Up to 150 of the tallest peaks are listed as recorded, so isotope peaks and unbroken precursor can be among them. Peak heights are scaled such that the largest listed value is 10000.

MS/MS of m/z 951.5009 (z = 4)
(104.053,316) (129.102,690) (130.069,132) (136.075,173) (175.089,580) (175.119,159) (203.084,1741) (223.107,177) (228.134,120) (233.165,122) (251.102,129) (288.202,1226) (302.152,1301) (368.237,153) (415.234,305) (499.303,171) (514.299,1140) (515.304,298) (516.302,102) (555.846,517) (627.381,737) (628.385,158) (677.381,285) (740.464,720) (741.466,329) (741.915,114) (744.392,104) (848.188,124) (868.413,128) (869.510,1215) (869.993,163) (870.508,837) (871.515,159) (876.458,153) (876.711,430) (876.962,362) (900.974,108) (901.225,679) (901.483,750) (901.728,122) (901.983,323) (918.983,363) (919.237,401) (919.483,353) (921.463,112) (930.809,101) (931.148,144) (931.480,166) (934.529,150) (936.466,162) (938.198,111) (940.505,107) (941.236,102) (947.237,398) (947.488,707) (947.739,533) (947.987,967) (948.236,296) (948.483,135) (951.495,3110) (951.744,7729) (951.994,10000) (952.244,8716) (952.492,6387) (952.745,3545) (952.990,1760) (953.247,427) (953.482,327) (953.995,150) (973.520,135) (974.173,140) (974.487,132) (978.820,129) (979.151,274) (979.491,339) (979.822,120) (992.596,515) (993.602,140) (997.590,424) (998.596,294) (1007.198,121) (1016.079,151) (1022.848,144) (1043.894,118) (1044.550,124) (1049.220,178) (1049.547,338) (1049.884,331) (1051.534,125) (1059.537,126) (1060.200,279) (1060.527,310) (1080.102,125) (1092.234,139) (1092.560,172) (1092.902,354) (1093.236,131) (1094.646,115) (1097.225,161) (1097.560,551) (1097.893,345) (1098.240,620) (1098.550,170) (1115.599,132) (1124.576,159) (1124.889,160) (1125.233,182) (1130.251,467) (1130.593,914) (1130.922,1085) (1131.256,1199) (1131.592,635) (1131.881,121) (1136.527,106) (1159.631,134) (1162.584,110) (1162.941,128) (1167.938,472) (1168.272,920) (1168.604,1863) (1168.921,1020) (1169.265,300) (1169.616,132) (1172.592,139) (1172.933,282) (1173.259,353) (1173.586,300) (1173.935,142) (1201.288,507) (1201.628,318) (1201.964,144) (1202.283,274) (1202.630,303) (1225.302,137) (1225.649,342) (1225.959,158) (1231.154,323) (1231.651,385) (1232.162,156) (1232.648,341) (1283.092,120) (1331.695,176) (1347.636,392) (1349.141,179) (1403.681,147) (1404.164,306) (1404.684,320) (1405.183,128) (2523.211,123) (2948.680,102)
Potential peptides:
#1 MAVLNEQVKEAEGSSAEYKKEIEELKELLPEIR, 99%
Chemical formula: C166H276N42O57S
Calculated mass: 3801.9710 Da
Error: +0.9 ppm
Protein match: Nuclear autoantigenic sperm protein (NASP, P49321)
Peak annotations: 104.053 (imm. M), 136.075 (imm. Y), 175.089 (a2), 175.119 (y1), 203.084 (b2), 228.134 (int LN), 288.202 (y2), 302.152 (b3), 415.234 (b4), 499.303 (y8²⁺), 514.299 (y4), 515.304 (y4 isotope), 516.302 (y4 2nd isotope), 555.846 (y9²⁺), 627.381 (y5), 628.385 (y5 isotope), 677.381 (y16³⁺), 740.464 (y6), 741.466 (y6 isotope), 868.413 (b8-NH3), 869.510 (y7), 869.993 (y14²⁺), 870.508 (y7 isotope), 871.515 (y7 2nd isotope), 900.974 (y31⁴⁺), 947.237 (parent-NH3⁴⁺), 947.488 (parent-NH3⁴⁺ isotope), 947.739 (parent-NH3⁴⁺ 2nd isotope), 947.987 (parent-NH3⁴⁺ 3rd isotope), 951.495 (parent⁴⁺), 951.744 (parent⁴⁺ isotope), 951.994 (parent⁴⁺ 2nd isotope), 952.244 (parent⁴⁺ 3rd isotope), 973.520 (y25³⁺), 978.820 (b26³⁺), 979.151 (b26³⁺ isotope), 979.491 (b26³⁺ 2nd isotope), 979.822 (b26³⁺ 3rd isotope), 997.590 (y8), 998.596 (y8 isotope), 1049.220 (y27³⁺), 1049.547 (y27³⁺ isotope), 1049.884 (y27³⁺ 2nd isotope), 1059.537 (b28³⁺), 1080.102 (y17²⁺), 1092.234 (y28³⁺), 1092.560 (y28³⁺ isotope), 1092.902 (y28³⁺ 2nd isotope), 1093.236 (y28³⁺ 3rd isotope), 1097.225 (b29³⁺), 1097.560 (b29³⁺ isotope), 1097.893 (b29³⁺ 2nd isotope), 1115.599 (y18²⁺), 1124.576 (b10-H2O), 1130.251 (y29³⁺), 1130.593 (y29³⁺ isotope), 1130.922 (y29³⁺ 2nd isotope), 1131.256 (y29³⁺ 3rd isotope), 1167.938 (y30³⁺), 1168.272 (y30³⁺ isotope), 1168.604 (y30³⁺ 2nd isotope), 1172.592 (b31³⁺), 1172.933 (b31³⁺ isotope), 1173.259 (b31³⁺ 2nd isotope), 1173.586 (b31³⁺ 3rd isotope), 1231.154 (y21²⁺), 1231.651 (y21²⁺ isotope), 1232.162 (y21²⁺ 2nd isotope), 1403.681 (b25²⁺)

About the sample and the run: The sample under study is from Homo sapiens. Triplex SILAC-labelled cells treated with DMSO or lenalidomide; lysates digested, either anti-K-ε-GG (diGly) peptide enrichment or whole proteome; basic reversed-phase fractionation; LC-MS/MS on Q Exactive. Cleaved with trypsin. Which fragmentation method? HCD.